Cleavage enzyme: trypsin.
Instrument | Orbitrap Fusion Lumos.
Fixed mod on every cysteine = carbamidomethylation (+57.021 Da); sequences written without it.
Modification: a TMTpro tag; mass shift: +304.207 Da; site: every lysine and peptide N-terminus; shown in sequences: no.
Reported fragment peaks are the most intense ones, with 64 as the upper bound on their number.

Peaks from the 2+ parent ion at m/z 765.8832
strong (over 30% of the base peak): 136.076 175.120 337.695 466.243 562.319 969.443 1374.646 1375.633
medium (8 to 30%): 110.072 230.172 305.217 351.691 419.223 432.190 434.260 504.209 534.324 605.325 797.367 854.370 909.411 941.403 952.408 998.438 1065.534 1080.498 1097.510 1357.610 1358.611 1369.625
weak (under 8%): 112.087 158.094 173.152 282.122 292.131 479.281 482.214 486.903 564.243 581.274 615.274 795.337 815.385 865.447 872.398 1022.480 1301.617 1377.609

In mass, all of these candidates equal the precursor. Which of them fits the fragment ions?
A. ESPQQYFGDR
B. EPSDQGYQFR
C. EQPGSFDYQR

Answer: C

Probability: 0.99
Annotated peaks:
m/z 175.120: y1
m/z 466.243: y3
m/z 581.274: y4
m/z 815.385: y6
m/z 872.398: y7
m/z 969.443: y8
m/z 1097.510: y9
m/z 434.260: b1
m/z 562.319: b2
m/z 1065.534: b7
m/z 158.094: y1-NH3
m/z 564.243: y4-NH3
m/z 797.367: y6-H2O
m/z 534.324: a2
m/z 292.131: int(YQ)
m/z 504.209: int(PGSFD)
m/z 112.087: immonium R-NH3
m/z 136.076: immonium Y
m/z 305.217: whole tag